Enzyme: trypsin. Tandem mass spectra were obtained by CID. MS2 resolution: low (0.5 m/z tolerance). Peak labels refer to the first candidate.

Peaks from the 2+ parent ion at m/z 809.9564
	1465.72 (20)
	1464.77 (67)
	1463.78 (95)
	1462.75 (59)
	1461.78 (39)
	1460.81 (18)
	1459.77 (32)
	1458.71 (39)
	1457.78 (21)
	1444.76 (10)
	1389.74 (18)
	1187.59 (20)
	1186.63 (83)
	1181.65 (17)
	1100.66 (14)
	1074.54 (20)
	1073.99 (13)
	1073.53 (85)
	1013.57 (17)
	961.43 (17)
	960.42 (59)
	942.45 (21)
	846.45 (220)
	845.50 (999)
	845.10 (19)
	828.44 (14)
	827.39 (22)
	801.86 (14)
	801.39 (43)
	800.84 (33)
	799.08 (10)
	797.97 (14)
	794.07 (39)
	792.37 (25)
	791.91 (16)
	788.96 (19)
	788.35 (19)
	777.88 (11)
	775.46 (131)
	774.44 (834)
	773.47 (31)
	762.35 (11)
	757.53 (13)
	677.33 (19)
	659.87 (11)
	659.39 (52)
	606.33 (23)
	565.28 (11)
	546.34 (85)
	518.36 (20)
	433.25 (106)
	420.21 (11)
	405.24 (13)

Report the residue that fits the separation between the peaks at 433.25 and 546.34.
It works out to 113.09, which fits leucine or isoleucine (L/I) (residue mass 113.08).

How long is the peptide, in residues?
Number of residues: 13.

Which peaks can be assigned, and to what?
y4 420.21, y6 +SV 606.33, y9 +PAA 845.50, y10 +D 960.42, y11 +L 1073.53, y12 +I 1186.63, b1 +[+304.2071]-Q 433.25, b2 +I 546.34, b4 +LD 774.44, b7 +PAA 1013.57, b12 1444.76, y9-H2O 827.39, a2 518.36, precursor-H2O(2+) 800.84, b4 iso1 775.46, y9 iso1 846.45, y10 iso1 961.43, y12 iso1 1187.59

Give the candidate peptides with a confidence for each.
[+304.2071]-QILDPAASVTGSR 0.99

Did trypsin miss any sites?
Zero.

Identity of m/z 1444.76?
The ion observed at m/z 1444.76 is b12. It represents the first 12 residues (QILDPAASVTGS), charge 1+.

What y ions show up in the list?
y4, y6, y9, y10, y11 and y12.